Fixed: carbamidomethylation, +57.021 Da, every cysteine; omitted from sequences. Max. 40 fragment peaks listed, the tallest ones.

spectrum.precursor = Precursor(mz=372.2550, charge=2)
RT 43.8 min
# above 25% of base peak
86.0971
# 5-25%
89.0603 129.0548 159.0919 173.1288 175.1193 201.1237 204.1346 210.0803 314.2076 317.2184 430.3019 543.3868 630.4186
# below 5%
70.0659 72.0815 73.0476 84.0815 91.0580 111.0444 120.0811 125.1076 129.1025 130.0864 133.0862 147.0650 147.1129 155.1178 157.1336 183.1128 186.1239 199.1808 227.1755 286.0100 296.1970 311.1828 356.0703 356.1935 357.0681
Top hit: LSLLLGK, probability 99%
PTMs: none
Monoisotopic mass: 742.4953 Da
Matched intensity: 75%
Source protein: S-methyl-5'-thioadenosine phosphorylase (mtnP, P0DJF8)
Position in protein: 314-320
Organism: Synechocystis sp.
Measured neutral mass: 742.495 Da
Order not shown by the fragments: none
Peak identities: 84.0815 is immonium K-NH3 | 86.0971 is immonium L/I | 129.1025 is y1-H2O+ | 130.0864 is y1-NH3+ | 147.1129 is y1+ | 173.1288 is a2+ | 183.1128 is b2-H2O+ | 186.1239 is y2-H2O+ | 199.1808 is LL-CO internal | 201.1237 is b2+ | 204.1346 is y2+ | 227.1755 is LL internal | 296.1970 is b3-H2O+ | 314.2076 is b3+ | 317.2184 is y3+ | 430.3019 is y4+ | 543.3868 is y5+ | 630.4186 is y6+

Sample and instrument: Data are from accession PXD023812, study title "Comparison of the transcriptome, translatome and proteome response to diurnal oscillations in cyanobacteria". Species sampled: Synechocystis sp. PCC 6803 substr. GT-I. Sample details: strain: PCC 6803 substrain GT-I; material: cells; medium: BG-11; setting: turbidostat photobioreactor, artificial day-night light regime, 7% CO2. Proteins were subjected to digestion with trypsin. Instrument used: Q Exactive HF. Fragmentation used: HCD.